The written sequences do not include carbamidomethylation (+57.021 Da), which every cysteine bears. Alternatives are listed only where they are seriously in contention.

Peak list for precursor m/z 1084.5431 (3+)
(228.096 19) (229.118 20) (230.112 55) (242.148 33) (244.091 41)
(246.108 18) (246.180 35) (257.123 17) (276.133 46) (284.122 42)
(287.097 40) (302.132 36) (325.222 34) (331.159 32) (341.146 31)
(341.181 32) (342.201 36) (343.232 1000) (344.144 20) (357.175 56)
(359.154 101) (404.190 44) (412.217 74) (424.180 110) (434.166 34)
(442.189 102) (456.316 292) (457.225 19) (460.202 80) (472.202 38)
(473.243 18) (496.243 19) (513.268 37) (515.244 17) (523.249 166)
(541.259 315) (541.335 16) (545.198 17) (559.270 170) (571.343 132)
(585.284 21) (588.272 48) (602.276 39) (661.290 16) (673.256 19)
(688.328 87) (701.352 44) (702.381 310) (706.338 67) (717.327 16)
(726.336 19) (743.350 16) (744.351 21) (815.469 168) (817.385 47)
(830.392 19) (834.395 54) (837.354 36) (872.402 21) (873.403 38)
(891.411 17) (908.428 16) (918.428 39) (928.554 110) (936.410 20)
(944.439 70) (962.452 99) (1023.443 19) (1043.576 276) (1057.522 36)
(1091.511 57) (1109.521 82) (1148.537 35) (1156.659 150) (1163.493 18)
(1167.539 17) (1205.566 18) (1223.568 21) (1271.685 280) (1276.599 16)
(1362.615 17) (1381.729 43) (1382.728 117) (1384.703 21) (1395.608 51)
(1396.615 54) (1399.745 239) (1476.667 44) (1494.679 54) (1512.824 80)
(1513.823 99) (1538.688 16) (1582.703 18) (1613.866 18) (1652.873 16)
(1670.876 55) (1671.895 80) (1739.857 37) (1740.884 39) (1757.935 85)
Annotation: 228.096 is int SGT-H2O, 229.118 is int DI, 230.112 is b3+, 242.148 is int LQ, 244.091 is int QD, 246.108 is int SGT, 246.180 is y2+, 257.123 is int QQ, 276.133 is int FQ, 284.122 is int AET-H2O, 287.097 is int GGGD, 302.132 is int AET, 325.222 is y3-H2O+, 331.159 is a4+, 341.146 is b4-H2O+, 342.201 is int IDL, 343.232 is y3+, 344.144 is int DID, 357.175 is int LQD, 359.154 is b4+, 404.190 is int FQQ, 442.189 is b5-H2O+, 456.316 is y4+, 457.225 is int DIDL, 460.202 is b5+, 472.202 is int QDID, 473.243 is int DLIM, 541.259 is b6-H2O+, 559.270 is b6+, 571.343 is y5+, 688.328 is b7-H2O+, 702.381 is y6+, 706.338 is b7+, 815.469 is y7+, 834.395 is b8+, 928.554 is y8+, 944.439 is b9-H2O+, 962.452 is b9+, 1043.576 is y9+, 1091.511 is b10-H2O+, 1109.521 is b10+, 1148.537 is b11-H2O+, 1156.659 is y10+, 1223.568 is b12+, 1271.685 is y11+, 1381.729 is y12-H2O+, 1382.728 is y12-NH3+, 1395.608 is b14+, 1396.615 is b14+ M+1, 1399.745 is y12+, 1476.667 is b15-H2O+, 1494.679 is b15+, 1512.824 is y13+, 1513.823 is y13+ M+1, 1613.866 is y14+, 1652.873 is y15-H2O+, 1757.935 is y16+
Proposed peptide: SAAETVFQQFGGGDVSGTLQDIDLIMDIPVK
Est. probability: 99%
Modified residues: none; Monoisotopic mass: 3250.6068 Da; Error: +0.2 ppm; Cleavages seen: 24 of 30; Source protein: Flagellar motor switch protein FliN (fliN, P15070); Residues whose order the peaks leave open: S1-A3, G13-D14, S16-G17, V30-K31

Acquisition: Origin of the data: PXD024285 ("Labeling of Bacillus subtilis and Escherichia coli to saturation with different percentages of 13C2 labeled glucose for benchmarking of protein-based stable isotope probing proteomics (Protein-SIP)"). Species in the dataset: Escherichia coli and Bacillus subtilis subsp. subtilis 6051-HGW. Experimental condition: strain: K12; material: cells; medium: M9 minimal medium with glucose; treatment: glucose-2-13C labeling; dose: 0% 13C2 glucose (natural abundance). Digest: trypsin. Spectra were recorded on Q Exactive Plus using HCD fragmentation.